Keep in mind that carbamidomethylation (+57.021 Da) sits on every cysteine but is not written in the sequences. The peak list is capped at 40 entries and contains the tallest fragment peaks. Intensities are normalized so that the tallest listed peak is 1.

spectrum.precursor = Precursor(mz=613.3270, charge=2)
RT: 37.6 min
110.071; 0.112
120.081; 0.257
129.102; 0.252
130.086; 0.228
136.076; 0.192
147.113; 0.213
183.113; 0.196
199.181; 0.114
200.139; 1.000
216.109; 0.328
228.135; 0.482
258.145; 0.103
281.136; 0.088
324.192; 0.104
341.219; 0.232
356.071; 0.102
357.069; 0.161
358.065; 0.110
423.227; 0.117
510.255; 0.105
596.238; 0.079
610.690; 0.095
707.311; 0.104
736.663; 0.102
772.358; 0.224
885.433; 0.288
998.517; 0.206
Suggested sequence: NLILFDSFEK
Estimated probability: 99%
Calculated mass: 1224.6390 Da; Bond coverage: 6 of 9; From protein: AMP-dependent synthetase/ligase domain-containing protein (H312_00407, A0A059F4M4); Protein's organism: Anncaliia algerae; Residues whose order the peaks leave open: N1-L2, F5-D6, F8-E9
Fragment assignments: 120.081 = immonium F, 129.102 = y1-18, 130.086 = y1-17, 147.113 = y1, 200.139 = a2, 228.135 = b2, 258.145 = y2-18, 324.192 = b3-17, 341.219 = b3, 423.227 = y3, 510.255 = y4, 772.358 = y6, 885.433 = y7, 998.517 = y8

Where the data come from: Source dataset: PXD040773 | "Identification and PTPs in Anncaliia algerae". Derived from Anncaliia algerae. Experimental condition: material: purified polar tubes from germinated spores; extract: total extract: 2.5% SDS with 100 mM DTT. The proteins underwent trypsin digestion. These are HCD spectra acquired on Q Exactive HF.